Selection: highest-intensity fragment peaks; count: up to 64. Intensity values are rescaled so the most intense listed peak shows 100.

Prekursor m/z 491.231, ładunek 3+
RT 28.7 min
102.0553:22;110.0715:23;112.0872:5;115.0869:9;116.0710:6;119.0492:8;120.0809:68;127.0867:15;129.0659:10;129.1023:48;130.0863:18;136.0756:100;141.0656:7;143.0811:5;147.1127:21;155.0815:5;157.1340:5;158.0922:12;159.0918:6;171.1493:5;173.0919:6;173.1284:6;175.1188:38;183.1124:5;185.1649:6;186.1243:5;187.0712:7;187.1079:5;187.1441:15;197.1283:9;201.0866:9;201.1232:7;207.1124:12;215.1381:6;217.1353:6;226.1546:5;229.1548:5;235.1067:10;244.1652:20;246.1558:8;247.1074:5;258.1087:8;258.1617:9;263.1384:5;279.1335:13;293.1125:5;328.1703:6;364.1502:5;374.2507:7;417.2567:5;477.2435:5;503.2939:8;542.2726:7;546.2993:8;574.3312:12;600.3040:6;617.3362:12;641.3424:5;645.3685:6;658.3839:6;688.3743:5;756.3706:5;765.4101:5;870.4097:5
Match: AGEYAEYAAEK[+43.0058]AR, probability 85%; alternatively none of these, probability 15%
Mods: carbamylation on K11
Chemical formula: C63H94N18O23
Calculated monoisotopic mass: 1470.6739 Da
Cleavages seen: 8 of 12
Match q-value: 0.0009
Neutral mass: 1470.671 Da
Fragment matches: 102.0553 (immonium E); 112.0872 (immonium R-NH3); 129.0659 (b2); 136.0756 (immonium Y); 158.0922 (y1-NH3); 175.1188 (y1); 246.1558 (y2); 258.1087 (b3); 364.1502 (int EYA); 417.2567 (y3); 546.2993 (y4); 600.3040 (y5-NH3); 617.3362 (y5); 688.3743 (y6)

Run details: The digestion used trypsin. The fragments were produced by HCD.